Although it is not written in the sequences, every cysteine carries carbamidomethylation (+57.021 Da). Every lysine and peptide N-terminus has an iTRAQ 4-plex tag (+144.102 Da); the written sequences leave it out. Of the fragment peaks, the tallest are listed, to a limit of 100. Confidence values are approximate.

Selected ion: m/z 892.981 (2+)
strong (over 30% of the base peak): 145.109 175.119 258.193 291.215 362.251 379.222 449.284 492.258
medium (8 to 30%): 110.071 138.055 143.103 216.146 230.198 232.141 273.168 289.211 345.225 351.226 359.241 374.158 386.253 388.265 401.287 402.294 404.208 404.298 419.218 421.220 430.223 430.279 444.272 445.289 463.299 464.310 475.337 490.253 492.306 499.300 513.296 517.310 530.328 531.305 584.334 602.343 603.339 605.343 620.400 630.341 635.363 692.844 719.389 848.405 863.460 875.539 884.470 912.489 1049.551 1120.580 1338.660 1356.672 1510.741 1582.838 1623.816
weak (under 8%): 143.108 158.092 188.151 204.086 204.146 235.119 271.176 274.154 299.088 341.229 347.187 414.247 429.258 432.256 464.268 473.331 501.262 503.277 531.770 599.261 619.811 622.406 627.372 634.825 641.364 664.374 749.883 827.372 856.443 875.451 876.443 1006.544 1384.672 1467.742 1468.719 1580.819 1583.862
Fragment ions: y1 at 175.12 | y3 at 401.29 | y4 at 530.33 | y10++ at 634.83 | b1 at 258.19 | b2 at 359.24 | b3 at 430.28 | b4 at 517.31 | b6 at 719.39 | b7 at 856.44 | b11 at 1384.67 | b11++ at 692.84 | y1-NH3 at 158.09 | y2-NH3 at 271.18 | y4-NH3 at 513.30 | y5-H2O at 641.36 | y7-NH3 at 912.49 | y8-NH3 at 1049.55 | y9-NH3 at 1120.58 | y11-NH3 at 1338.66 | y13-NH3 at 1510.74 | b2-H2O at 341.23 | b4-H2O at 499.30 | b5-H2O at 630.34 | b10-NH3++ at 619.81 | a1 at 230.20 | a11 at 1356.67 | parent-NH3++ at 884.47 | immonium H at 110.07 | tag ion at 145.11
First choice: ITASMAHNREELLR - confident, 99%
Modifications: only the fixed ones | Monoisotopic mass: 1783.9485 Da | Cleavages seen: 9 of 13 | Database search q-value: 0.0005 | Taxon: Mus musculus | Residues whose order the peaks leave open: M5-A6, N8-E10

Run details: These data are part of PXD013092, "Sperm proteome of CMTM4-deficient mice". The biological source of the sample is Mus musculus. Conditions of this sample: material: sperm; itraq mix: Cmtm4 knockout and wild type. Proteins were digested with trypsin. Instrument for these spectra: Q Exactive.